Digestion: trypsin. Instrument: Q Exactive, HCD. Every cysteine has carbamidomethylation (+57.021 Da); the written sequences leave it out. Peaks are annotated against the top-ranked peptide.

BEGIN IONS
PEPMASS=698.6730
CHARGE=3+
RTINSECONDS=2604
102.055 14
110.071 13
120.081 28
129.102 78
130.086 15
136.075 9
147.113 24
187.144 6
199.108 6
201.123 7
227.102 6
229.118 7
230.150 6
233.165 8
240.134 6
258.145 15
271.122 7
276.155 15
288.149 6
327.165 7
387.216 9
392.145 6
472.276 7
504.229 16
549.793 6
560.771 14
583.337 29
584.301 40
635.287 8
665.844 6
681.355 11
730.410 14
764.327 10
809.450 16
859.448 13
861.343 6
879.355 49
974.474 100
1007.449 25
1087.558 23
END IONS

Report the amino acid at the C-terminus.
Lysine (K).

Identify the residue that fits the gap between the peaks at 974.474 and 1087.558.
Gap of 113.084 observed, consistent with residue mass 113.084 for leucine or isoleucine (L/I).

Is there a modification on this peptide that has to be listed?
None.

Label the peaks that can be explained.
147.113  y1+
276.155  y2+
635.287  y5+
764.327  y6+
879.355  y7+
1007.449  y8+
504.229  y8++
560.771  y9++
288.149  b2+
387.216  b3+
583.337  b5+
730.410  b6+
859.448  b7+
974.474  b8+
1087.558  b9+
665.844  b11++
129.102  y1-H2O+
130.086  y1-NH3+
258.145  y2-H2O+
861.343  y7-H2O+
271.122  b2-NH3+
201.123  internal-DI-CO
229.118  internal-DI
392.145  internal-FED
102.055  immonium E
120.081  immonium F

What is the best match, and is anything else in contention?
MRVPVFEDIKDETEEEK
Probability correct: 99%